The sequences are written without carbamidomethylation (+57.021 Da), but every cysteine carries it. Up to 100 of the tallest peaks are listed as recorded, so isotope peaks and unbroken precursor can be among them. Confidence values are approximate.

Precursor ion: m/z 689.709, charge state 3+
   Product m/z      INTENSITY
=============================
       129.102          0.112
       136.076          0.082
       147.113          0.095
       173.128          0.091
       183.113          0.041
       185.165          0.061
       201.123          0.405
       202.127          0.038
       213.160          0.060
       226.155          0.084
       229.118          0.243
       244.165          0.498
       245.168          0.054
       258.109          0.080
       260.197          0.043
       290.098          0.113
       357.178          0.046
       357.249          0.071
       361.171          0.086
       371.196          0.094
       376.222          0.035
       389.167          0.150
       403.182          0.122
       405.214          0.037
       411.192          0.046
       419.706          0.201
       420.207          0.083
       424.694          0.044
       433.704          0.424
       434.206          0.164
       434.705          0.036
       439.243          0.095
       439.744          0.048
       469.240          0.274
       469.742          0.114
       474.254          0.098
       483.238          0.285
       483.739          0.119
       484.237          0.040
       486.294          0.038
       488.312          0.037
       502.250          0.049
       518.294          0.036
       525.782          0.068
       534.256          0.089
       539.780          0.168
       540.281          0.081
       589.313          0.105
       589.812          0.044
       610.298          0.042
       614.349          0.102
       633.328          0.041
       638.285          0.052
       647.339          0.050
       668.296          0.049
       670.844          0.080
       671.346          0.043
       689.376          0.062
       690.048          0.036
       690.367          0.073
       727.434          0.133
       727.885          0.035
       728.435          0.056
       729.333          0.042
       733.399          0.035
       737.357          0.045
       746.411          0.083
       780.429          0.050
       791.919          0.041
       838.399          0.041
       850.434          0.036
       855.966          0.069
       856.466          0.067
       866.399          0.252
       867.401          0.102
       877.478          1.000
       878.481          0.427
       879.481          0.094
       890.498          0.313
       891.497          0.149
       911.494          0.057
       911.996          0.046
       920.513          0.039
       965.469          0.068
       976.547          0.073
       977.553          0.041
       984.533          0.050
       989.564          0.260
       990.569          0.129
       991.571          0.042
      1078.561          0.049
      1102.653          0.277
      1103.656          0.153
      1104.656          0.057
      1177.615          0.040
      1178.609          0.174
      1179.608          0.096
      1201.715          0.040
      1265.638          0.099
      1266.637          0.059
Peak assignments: {"129.102": "y1-H2O", "136.076": "Y immonium", "147.113": "y1", "185.165": "internal VL-CO", "201.123": "a2", "202.127": "a2 iso1", "213.160": "internal VL", "226.155": "y2-H2O", "229.118": "b2", "244.165": "y2", "245.168": "y2 iso1", "258.109": "internal EQ", "357.178": "b3", "357.249": "y3", "376.222": "internal LVY", "405.214": "internal YIQ", "424.694": "b7-H2O^2", "433.704": "b7^2", "434.206": "b7^2 iso1", "434.705": "b7^2 iso2", "483.238": "b8^2", "483.739": "b8^2 iso1", "484.237": "b8^2 iso2", "486.294": "y4", "534.256": "internal YIQE", "539.780": "b9^2", "540.281": "b9^2 iso1", "589.313": "b10^2", "589.812": "b10^2 iso1", "614.349": "y5", "670.844": "b11^2", "671.346": "b11^2 iso1", "727.434": "y6", "728.435": "y6 iso1", "729.333": "b6", "791.919": "y13^2", "838.399": "a7", "855.966": "y14^2", "856.466": "y14^2 iso1", "866.399": "b7", "867.401": "b7 iso1", "890.498": "y7", "891.497": "y7 iso1", "911.494": "y15-NH3^2", "911.996": "y15-NH3^2 iso1", "965.469": "b8", "984.533": "y16^2", "989.564": "y8", "990.569": "y8 iso1", "991.571": "y8 iso2", "1078.561": "b9", "1102.653": "y9", "1103.656": "y9 iso1", "1104.656": "y9 iso2", "1177.615": "b10", "1201.715": "y10"}
Call: VEQKEDHVLVYIQELPK (confidence 99%)
Modifications: none; Molecular formula: C94H151N23O29; Share of listed intensity explained: 58%; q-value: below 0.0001; Neutral mass: 2066.105 Da; Stretches of unproven order: E5-D6
Apparently also in the isolation window: ISSDVPYVETLR, 2+, precursor 689.86. Ions: b4 403.182, b5 502.250, y4 518.294, y6 780.429, y7 877.478, y8 976.547, y10 1178.609, y11 1265.638

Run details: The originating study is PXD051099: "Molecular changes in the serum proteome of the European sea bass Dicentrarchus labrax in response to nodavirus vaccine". Biological source: Dicentrarchus labrax. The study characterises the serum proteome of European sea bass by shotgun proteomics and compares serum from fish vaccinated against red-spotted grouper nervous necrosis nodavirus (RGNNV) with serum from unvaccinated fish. Serum proteins run briefly into SDS-PAGE, excised as a single band, trypsin digested; peptides separated by reverse-phase nanoLC (Vanquish Neo) and analysed label-free on an Orbitrap Exploris 480. Recorded for this sample: material: blood serum. Peptides were produced with trypsin as the protease. The instrument in this experiment was Orbitrap Exploris 480.